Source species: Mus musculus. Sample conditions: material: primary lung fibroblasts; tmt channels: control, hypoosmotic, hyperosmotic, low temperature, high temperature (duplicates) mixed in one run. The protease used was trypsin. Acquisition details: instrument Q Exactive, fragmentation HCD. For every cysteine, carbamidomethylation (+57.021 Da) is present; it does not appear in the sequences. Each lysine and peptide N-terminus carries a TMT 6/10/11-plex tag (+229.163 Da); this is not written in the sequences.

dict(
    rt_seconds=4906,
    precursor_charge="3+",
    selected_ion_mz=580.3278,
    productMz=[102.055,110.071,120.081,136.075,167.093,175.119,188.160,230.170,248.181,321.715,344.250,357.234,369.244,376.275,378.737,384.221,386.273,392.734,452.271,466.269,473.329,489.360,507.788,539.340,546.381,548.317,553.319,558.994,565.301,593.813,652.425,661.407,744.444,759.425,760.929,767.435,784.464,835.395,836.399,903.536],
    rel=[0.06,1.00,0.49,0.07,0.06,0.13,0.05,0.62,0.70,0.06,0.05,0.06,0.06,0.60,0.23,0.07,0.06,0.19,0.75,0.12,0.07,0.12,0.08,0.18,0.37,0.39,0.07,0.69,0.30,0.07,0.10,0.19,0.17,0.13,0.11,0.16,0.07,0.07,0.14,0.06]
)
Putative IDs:
1) RIGNNFM[+15.9949]DGLK: 0.99
Modified residues: oxidation on M7
Elemental formula: C70[13C]8H129N19[15N]2O21S
Calculated mass: 1737.9602 Da
Share of listed intensity explained: 44%
Bond coverage: 7 of 10
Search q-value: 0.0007
Source protein: Calponin-1 (Cnn1, Q08091)
Protein positions: 45-55
Order not shown by the fragments: I2-N5
Fragment annotation:
  376.28 y1
  489.36 y2
  546.38 y3
  661.41 y4
  386.27 b1
  784.46 b5
  392.73 b5 2+
  466.27 b6 2+
  744.44 y5-CH4SO
  767.44 b5-NH3
  384.22 b5-NH3 2+
  558.99 p-CH4SO 3+
  120.08 immonium F
  230.17 whole tag